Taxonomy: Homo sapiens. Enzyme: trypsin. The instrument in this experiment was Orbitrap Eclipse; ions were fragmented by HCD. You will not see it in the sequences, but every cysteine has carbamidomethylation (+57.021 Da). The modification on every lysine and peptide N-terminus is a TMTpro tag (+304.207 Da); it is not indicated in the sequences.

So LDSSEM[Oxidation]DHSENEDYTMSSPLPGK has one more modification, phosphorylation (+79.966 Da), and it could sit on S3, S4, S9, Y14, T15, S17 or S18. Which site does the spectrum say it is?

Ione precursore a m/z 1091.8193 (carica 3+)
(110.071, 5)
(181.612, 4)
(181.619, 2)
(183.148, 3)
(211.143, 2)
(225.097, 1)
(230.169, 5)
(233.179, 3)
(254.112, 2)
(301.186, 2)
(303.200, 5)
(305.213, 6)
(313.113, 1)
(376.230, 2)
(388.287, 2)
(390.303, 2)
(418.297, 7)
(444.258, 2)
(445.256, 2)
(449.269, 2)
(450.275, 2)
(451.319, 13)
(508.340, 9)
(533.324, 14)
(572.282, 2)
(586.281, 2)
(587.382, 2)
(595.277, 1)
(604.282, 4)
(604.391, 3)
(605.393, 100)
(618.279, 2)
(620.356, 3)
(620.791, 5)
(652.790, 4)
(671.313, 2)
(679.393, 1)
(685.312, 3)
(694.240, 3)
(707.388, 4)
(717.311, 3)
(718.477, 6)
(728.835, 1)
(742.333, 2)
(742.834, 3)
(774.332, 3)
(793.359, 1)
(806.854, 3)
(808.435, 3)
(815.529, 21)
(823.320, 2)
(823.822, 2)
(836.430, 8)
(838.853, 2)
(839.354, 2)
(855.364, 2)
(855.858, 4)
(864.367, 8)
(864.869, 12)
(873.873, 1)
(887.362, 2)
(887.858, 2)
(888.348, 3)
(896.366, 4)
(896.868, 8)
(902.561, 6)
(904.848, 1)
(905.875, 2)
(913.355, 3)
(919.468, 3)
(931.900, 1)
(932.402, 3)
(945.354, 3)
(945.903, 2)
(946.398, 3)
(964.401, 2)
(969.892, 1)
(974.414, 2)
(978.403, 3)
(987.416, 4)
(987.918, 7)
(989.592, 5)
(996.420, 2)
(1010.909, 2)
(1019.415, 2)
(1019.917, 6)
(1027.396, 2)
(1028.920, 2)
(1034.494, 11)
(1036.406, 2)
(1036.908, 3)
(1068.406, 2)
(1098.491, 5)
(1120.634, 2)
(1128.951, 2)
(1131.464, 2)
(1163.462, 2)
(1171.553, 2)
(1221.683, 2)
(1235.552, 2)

The modified site is S9, giving LDSSEM[Oxidation]DHS[Phospho]ENEDYTMSSPLPGK. There is a fit between b4 at 707.388, b5 at 836.430 and b7 at 1098.491 and S9, and none between b4 at 707.388, b5 at 836.430 and b7 at 1098.491 and S4. b11++ at 823.320 and b13++ at 945.354 will fit S9 but will not fit Y14. b4 at 707.388, b5 at 836.430 and b7 at 1098.491: consistent with S9, not with S3.

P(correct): 99%
Interpreted peaks: imm(H) = 110.07; int. PL-CO = 183.15; int. PL = 211.14; y3++ = 303.20; cleaved tag = 305.21; a1 = 390.30; b1 = 418.30; y1 = 451.32; y2 = 508.34; b2 = 533.32; y3-H2O = 587.38; y3 = 605.39; b8++ = 618.28; b3 = 620.36; b9-H3PO4++ = 652.79; a4 = 679.39; b4 = 707.39; b10-H3PO4++ = 717.31; y4 = 718.48; b11-H3PO4++ = 774.33; a5 = 808.44; y5 = 815.53; b11++ = 823.32; b11++ M+1 = 823.82; b5 = 836.43; b12-H3PO4++ = 838.85; b12-H3PO4++ M+1 = 839.35; b13-H3PO4++ = 896.37; b13-H3PO4++ M+1 = 896.87; y6 = 902.56; b6-CH4SO = 919.47; b13++ = 945.35; y7 = 989.59; b7-CH4SO = 1034.49; b15-H2O++ = 1068.41; b7 = 1098.49; y8 = 1120.63; b8-CH4SO = 1171.55; y9 = 1221.68; b8 = 1235.55